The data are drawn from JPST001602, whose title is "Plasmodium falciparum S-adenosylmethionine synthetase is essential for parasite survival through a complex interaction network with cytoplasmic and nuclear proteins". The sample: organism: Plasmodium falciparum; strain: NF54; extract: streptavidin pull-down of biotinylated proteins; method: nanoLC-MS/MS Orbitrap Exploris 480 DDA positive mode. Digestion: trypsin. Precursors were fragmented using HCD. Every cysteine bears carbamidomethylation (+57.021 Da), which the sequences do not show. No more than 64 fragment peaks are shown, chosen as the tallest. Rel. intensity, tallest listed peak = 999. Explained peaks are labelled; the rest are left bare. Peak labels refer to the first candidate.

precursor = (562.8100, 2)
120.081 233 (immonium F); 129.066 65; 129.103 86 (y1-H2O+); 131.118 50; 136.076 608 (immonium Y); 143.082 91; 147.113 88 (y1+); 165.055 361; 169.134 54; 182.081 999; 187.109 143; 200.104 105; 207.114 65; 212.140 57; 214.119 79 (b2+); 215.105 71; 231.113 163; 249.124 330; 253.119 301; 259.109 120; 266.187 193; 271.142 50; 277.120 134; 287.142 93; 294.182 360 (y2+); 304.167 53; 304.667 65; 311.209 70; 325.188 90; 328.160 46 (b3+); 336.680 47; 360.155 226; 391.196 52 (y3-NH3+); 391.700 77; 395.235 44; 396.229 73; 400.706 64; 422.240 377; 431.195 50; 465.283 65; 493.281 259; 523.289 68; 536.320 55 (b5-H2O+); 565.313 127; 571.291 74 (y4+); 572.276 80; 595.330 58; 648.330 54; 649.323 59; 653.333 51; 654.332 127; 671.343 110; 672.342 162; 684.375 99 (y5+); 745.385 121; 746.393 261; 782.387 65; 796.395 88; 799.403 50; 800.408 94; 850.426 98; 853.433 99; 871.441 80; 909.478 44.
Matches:
- VNNILYNFK | 0.98
Chemical formula: C53H81N13O14; Calculated monoisotopic mass: 1123.6026 Da; Matched intensity: 20%; Cleavages seen: 6 of 8; Order taken from the database: V1-N2, Y6-N7